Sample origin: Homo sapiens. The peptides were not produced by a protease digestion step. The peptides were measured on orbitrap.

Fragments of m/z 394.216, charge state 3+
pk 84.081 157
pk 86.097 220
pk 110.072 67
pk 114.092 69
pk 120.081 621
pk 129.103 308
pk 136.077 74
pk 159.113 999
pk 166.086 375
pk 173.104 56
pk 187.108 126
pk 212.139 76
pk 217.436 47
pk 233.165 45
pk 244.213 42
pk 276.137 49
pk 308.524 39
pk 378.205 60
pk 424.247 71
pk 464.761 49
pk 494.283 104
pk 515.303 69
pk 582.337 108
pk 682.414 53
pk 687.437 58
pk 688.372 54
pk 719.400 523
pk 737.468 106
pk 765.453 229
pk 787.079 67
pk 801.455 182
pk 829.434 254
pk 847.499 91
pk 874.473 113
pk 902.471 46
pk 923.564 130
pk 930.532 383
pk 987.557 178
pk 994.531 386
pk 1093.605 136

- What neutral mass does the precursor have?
  That works out to 1179.626 Da: (m/z − 1.00728) × 3.

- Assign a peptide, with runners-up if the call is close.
  SVM[Oxidation]KHRFLF
Posterior probability: 0.99

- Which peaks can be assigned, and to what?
    84.081 imm. K-NH3
  86.097 imm. L/I
  110.072 imm. H
  120.081 imm. F
  159.113 a(2)
  166.086 y(1)
  187.108 b(2)
  276.137 int(M[Oxidation]K)
  378.205 b(6)²⁺
  424.247 y(6)²⁺
  582.337 y(4)
  719.400 y(5)
  847.499 y(6)
  874.473 a(7)
  902.471 b(7)
  930.532 y(7)-CH4SO
  994.531 y(7)
  1093.605 y(8)

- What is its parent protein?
  Aspartate aminotransferase, cytoplasmic (GOT1, P17174), residues 211 to 219.

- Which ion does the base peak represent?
  The peak at m/z 159.113 is a(2): the first 2 residues (SV), charge 1+, minus CO.

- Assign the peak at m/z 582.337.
  You are looking at y(4) at m/z 582.337, which corresponds to the last 4 residues (RFLF), charge 1+.

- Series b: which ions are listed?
  b2, b6 and b7.